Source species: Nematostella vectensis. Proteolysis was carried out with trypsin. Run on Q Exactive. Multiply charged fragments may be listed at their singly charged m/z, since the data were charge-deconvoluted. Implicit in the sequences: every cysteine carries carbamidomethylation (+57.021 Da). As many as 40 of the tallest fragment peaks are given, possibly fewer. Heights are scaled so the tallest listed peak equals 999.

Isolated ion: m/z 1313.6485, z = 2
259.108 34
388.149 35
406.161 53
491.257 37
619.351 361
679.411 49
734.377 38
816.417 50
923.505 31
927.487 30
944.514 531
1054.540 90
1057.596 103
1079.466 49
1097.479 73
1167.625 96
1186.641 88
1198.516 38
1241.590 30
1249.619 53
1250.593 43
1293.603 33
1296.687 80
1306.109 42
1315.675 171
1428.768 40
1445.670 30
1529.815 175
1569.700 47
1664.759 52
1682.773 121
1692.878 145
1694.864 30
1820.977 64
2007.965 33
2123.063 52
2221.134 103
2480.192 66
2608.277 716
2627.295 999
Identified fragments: 259.108 b(2)-H2O, 388.149 b(3)-H2O, 406.161 b(3), 619.351 y(6), 734.377 y(7), 927.487 y(9)-NH3, 944.514 y(9), 1057.596 y(10), 1079.466 b(9)-H2O, 1097.479 b(9), 1186.641 y(11), 1198.516 b(10), 1293.603 b(11)-H2O, 1315.675 y(12), 1428.768 y(13), 1529.815 y(14), 1569.700 b(13), 1664.759 b(14)-H2O, 1682.773 b(14), 1692.878 y(15), 1820.977 y(16), 2221.134 y(20), 2480.192 b(22)
Peptide call: EFEVGEDKYTIEEIPLDSGATRK (99%)
Molecular formula: C115H180N28O42
Matched intensity: 50%
Backbone bonds with an ion: 12 of 22
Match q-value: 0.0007
Observed mass: 2625.282 Da
Order not fixed by the main ion series: E1-E3, V4-D7, P15-L16, S18-R22